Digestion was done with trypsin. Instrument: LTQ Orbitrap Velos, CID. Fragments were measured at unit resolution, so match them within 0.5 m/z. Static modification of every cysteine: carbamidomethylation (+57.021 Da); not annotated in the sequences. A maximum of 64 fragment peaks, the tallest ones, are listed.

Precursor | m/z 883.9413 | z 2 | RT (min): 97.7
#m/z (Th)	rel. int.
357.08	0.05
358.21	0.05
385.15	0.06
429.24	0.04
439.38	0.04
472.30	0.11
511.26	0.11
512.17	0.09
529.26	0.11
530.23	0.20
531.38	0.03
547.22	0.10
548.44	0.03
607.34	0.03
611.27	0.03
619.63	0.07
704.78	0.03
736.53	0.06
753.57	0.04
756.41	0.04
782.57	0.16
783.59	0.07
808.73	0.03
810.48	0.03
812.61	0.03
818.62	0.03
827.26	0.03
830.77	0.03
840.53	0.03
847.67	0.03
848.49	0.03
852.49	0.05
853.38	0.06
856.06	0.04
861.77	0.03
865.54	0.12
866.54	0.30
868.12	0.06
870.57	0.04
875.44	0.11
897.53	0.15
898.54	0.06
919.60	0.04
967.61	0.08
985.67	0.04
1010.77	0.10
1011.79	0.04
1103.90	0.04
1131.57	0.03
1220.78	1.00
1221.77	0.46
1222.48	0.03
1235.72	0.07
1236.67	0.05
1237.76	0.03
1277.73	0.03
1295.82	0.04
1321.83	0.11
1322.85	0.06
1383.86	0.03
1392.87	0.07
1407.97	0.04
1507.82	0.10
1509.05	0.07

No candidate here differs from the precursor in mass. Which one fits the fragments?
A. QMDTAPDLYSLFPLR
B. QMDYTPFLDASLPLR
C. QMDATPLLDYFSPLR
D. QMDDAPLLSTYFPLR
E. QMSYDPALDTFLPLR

Candidate C, QMDATPLLDYFSPLR.

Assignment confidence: 99%
Fragment assignments:
mz,ion
472.30,y4
619.63,y5
782.57,y6
897.53,y7
1010.77,y8
1220.78,y10
1321.83,y11
1392.87,y12
1507.82,y13
547.22,b5
870.57,b8
985.67,b9
1295.82,b11
358.21,b3-NH3
429.24,b4-NH3
529.26,b5-H2O
530.23,b5-NH3
852.49,b8-H2O
853.38,b8-NH3
967.61,b9-H2O
1131.57,b10-NH3
1277.73,b11-H2O
531.38,b5-NH3 M+1
783.59,y6 M+1
898.54,y7 M+1
1011.79,y8 M+1
1221.77,y10 M+1
1322.85,y11 M+1